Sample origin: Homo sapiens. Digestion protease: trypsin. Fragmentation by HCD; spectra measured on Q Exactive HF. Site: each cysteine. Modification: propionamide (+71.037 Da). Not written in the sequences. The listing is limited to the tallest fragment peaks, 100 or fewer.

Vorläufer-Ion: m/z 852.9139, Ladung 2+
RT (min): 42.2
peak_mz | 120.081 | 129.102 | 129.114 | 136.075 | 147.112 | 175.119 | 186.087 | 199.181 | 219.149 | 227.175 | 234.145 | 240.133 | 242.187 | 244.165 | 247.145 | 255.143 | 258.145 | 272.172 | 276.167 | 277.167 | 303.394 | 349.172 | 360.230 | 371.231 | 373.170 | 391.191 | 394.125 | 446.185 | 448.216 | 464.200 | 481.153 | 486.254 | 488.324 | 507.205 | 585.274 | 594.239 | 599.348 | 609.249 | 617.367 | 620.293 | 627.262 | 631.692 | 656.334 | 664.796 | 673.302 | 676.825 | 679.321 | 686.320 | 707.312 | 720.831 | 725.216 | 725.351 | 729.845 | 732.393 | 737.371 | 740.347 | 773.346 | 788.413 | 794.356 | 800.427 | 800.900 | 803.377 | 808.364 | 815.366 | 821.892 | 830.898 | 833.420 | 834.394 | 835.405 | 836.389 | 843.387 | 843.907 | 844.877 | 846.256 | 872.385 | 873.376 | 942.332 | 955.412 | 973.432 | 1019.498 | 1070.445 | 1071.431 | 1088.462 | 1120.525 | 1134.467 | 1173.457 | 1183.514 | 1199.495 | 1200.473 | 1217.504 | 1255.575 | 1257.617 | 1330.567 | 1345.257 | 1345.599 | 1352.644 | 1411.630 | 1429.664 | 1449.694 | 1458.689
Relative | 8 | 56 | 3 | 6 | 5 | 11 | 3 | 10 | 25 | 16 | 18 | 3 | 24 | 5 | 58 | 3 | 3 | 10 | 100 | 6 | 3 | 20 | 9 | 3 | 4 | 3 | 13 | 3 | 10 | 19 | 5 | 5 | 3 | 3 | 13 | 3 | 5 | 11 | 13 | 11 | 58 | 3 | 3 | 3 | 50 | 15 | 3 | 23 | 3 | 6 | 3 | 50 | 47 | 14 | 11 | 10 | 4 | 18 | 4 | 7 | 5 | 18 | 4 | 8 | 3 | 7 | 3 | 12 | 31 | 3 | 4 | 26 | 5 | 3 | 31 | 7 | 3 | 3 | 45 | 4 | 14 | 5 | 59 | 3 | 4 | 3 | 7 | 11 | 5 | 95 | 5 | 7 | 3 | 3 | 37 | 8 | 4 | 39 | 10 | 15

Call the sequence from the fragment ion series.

Neutral precursor mass: 1703.813 Da, from m/z 852.9139 at charge 2+.

y series | from C-terminus | start H2O + H+ (19.018):
y1 175.119: +156.101 = R
y2 276.167: +101.048 = T
y3 391.191: +115.024 = D
y4 448.216: +57.025 = G
y5 585.274: +137.058 = H
y6 686.320: +101.046 = T
y7 815.366: +129.046 = E
y8 872.385: +57.019 = G
y9 973.432: +101.047 = T
y10 1088.462: +115.030 = D
y11 1217.504: +129.042 = E
y12 1345.599: +128.095 = K
y13 1458.689: +113.090 = L/I
From the final y ion to the full peptide (MH+): 246.13 = a gap that could be F + V

Take a proton (1.007) as the start and read the b series from the N-terminus:
b2 247.145: +246.138 = a gap that could be F + V
b3 360.230: +113.085 = L/I
b4 488.324: +128.094 = K
b5 617.367: +129.043 = E
b6 732.393: +115.026 = D
b ion 1019.498: +287.105 = unidentified residues
b ion 1257.617: +238.119 = a gap that could be H + T
b ion 1429.664: +172.047 = a gap that could be D + G
Last b -> MH+ - H2O (whole peptide): 257.15 = a gap that could be E + K, or R + T

What the steps support is [246.138]LKEDTGETHGDTR; they leave the rest open. Any L could be I.

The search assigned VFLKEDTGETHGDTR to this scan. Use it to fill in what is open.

246.138 = VF (calculated 246.137)
The whole peptide comes to 1703.811 Da, against 1703.813 measured.

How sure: high
Ion assignments: {"immonium F": 120.081, "immonium R": 129.114, "y1": 175.119, "a2": 219.149, "internal-KE-H2O": 240.133, "internal-LK": 242.187, "b2": 247.145, "internal-KE": 258.145, "y2": 276.167, "b3": 360.230, "internal-LKE": 371.231, "internal-KED": 373.170, "y3": 391.191, "y4": 448.216, "internal-LKED": 486.254, "b4": 488.324, "y5": 585.274, "b5": 617.367, "y12-NH3++": 664.796, "y12++": 673.302, "y6": 686.320, "y13++": 729.845, "b6": 732.393, "y14++": 803.377, "y7": 815.366, "parent-H2O++": 843.907, "y8": 872.385, "y9": 973.432, "b9": 1019.498, "y10-H2O": 1070.445, "y10-NH3": 1071.431, "y10": 1088.462, "y11-H2O": 1199.495, "y11-NH3": 1200.473, "y11": 1217.504, "b11": 1257.617, "y12": 1345.599, "b13": 1429.664, "y13": 1458.689}